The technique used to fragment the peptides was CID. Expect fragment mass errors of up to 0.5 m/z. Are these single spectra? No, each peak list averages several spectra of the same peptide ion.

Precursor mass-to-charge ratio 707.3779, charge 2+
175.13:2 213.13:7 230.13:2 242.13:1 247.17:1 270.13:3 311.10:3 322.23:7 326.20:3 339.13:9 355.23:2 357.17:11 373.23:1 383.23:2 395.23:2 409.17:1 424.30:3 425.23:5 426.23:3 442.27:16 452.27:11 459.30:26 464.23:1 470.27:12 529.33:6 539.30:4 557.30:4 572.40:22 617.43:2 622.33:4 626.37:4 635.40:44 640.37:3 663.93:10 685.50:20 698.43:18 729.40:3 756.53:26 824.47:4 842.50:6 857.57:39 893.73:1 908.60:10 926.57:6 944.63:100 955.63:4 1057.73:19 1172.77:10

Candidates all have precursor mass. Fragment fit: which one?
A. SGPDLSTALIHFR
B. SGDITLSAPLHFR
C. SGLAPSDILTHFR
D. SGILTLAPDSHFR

A, SGPDLSTALIHFR. Tally of matched b and y ions: 20 for A, 9 for B, 7 for C and 6 for D.

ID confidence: 99%
Peak assignments:
| m/z | ion |
|---|---|
| 175.13 | y1 |
| 242.13 | b3 |
| 322.23 | y2 |
| 339.13 | b4-H2O |
| 357.17 | b4 |
| 442.27 | a5 or y3-NH3 |
| 452.27 | b5-H2O |
| 459.30 | y3 |
| 470.27 | b5 |
| 539.30 | b6-H2O |
| 557.30 | b6 |
| 572.40 | y4 |
| 626.37 | y11-H2O 2+ |
| 635.40 | y11 2+ |
| 640.37 | b7-H2O |
| 663.93 | y12 2+ |
| 685.50 | y5 |
| 698.43 | prec-H2O 2+ |
| 729.40 | b8 |
| 756.53 | y6 |
| 824.47 | b9-H2O |
| 842.50 | b9 |
| 857.57 | y7 |
| 926.57 | y8-H2O |
| 944.63 | y8 |
| 955.63 | b10 |
| 1057.73 | y9 |
| 1172.77 | y10 |